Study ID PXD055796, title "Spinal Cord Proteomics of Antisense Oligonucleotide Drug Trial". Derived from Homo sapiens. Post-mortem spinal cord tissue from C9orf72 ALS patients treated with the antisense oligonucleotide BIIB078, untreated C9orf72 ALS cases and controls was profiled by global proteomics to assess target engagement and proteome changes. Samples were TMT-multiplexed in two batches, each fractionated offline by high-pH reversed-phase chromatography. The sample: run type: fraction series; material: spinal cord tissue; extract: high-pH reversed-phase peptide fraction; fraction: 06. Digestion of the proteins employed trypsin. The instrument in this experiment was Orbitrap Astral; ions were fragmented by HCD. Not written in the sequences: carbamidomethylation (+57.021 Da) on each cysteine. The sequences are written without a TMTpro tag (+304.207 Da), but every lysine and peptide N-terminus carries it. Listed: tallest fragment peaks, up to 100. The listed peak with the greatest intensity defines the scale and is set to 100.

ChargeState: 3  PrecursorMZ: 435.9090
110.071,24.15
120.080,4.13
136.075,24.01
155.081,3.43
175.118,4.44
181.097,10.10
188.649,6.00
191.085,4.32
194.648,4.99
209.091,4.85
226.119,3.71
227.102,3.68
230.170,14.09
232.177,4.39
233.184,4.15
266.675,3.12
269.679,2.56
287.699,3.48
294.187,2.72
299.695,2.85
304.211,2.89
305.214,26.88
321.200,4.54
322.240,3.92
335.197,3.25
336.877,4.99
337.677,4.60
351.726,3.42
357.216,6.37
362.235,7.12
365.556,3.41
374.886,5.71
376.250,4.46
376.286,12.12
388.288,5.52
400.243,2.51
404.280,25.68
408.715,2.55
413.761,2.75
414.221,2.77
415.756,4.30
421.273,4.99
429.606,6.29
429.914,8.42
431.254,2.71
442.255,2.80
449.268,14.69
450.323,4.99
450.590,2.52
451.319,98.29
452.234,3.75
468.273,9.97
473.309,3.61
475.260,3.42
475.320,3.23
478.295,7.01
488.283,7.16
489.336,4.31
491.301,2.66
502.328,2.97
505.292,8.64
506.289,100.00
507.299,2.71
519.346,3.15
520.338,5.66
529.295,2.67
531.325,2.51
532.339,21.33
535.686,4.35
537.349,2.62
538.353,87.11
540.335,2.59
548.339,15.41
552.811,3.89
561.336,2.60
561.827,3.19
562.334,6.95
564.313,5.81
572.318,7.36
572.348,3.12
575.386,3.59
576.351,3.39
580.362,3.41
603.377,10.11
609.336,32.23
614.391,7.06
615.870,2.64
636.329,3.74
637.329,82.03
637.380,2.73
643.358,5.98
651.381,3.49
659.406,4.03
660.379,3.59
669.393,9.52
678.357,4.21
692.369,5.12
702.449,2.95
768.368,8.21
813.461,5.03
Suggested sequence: GSGMMSK, probability 0.98
Calculated mass: 1304.7078 Da
Error: -2.0 ppm
Backbone bonds with an ion: 6 of 6
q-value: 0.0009
Source protein: Calretinin (CALB2, P22676)
Position in protein: 54-60
Organism: Homo sapiens
Observed mass: 1304.705 Da
Stretches of unproven order: none
Assigned peaks: y1 at 451.319; y2 at 538.353; y2^2 at 269.679; y3 at 669.393; y3^2 at 335.197; b1 at 362.235; b2 at 449.268; b3 at 506.289; b4 at 637.329; b5 at 768.368; y2-H2O at 520.338; y3-H2O at 651.381; b2-H2O at 431.254; b3-H2O at 488.283; a2 at 421.273; a3 at 478.295; a4 at 609.336; cleaved tag at 305.214